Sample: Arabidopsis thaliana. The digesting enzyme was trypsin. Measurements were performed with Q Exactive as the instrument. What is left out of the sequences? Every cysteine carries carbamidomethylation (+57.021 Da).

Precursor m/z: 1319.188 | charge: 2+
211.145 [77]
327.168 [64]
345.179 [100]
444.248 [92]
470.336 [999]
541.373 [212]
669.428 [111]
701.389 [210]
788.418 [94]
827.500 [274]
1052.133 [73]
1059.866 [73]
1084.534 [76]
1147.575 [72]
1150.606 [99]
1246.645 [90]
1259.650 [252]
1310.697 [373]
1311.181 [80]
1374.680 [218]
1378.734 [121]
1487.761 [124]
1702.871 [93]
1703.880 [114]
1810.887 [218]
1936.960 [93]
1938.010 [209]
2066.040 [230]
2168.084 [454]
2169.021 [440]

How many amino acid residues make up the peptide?
A total of 26 residues.

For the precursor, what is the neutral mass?
Multiplying (m/z − 1.00728) by 2 gives a neutral mass of 2636.361 Da.

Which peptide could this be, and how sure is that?
ASSVVKESFSKLDTSEDSAGAAPLLK
Probability: 0.99

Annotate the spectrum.
211.145 PL internal; 327.168 b4-H2O; 345.179 b4; 444.248 b5; 470.336 y4; 541.373 y5; 669.428 y7; 701.389 b7; 788.418 b8; 827.500 y9; 1084.534 b22 2+; 1150.606 b11; 1259.650 y13; 1310.697 precursor-NH3 2+; 1374.680 y14; 1378.734 b13; 1487.761 y15; 1702.871 y17; 1703.880 y17 13C; 1810.887 b17; 1936.960 y19; 2066.040 y20

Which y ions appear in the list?
y4, y5, y7, y9, y13, y14, y15, y17, y19 and y20.

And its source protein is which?
GrpE protein homolog 2, mitochondrial (Mge2, Q8LB47), residues 212 to 237; the same sequence is also encoded elsewhere (other genes: 2).